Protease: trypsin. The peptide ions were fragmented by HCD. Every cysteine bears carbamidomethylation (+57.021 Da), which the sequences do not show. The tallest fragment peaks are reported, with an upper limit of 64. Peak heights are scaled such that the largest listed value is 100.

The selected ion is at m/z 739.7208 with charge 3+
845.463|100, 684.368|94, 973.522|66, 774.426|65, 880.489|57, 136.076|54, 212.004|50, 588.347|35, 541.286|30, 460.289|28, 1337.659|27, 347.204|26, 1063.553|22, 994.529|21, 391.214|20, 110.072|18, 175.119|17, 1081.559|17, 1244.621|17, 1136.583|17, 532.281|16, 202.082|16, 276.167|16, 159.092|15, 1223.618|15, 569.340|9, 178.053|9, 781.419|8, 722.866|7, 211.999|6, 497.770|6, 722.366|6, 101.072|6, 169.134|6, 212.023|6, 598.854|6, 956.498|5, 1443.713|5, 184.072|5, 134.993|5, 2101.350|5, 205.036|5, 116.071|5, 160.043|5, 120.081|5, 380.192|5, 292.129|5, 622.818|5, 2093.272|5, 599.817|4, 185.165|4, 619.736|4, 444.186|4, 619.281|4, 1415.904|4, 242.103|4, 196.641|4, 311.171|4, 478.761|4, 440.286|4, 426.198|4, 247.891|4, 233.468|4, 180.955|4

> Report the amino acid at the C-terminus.
R, arginine.

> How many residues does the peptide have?
Residues: 19.

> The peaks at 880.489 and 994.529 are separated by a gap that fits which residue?
Gap of 114.040 observed, consistent with residue mass 114.043 for asparagine (N).

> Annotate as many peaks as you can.
845.463 is y7, 684.368 is b6, 973.522 is y8, 774.426 is y6, 880.489 is b8, 136.076 is imm(Y), 588.347 is y5, 541.286 is b10^2, 460.289 is y4, 1337.659 is y11, 347.204 is y3, 1063.553 is b10-H2O, 994.529 is b9, 391.214 is b7^2, 175.119 is y1, 1081.559 is b10, 1244.621 is b11, 1136.583 is y9, 532.281 is b10-H2O^2, 202.082 is internal-NS, 276.167 is y2, 159.092 is imm(W), 1223.618 is y10, 569.340 is b5, 781.419 is b7, 722.866 is b13^2+i, 497.770 is b9^2, 722.366 is b13^2, 101.072 is imm(Q), 956.498 is y8-NH3, 1443.713 is b13, 184.072 is internal-NS-H2O, 292.129 is internal-YQ, 622.818 is b11^2, 311.171 is internal-PVN, 426.198 is internal-DPVN

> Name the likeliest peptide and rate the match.
RVAELDPVNSYQAWQLATR, very high, 99%

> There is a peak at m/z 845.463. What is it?
It is y7 at m/z 845.463: the last 7 residues (AWQLATR), charge 1+.

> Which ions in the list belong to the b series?
b5, b6, b7, b8, b9, b10, b11 and b13.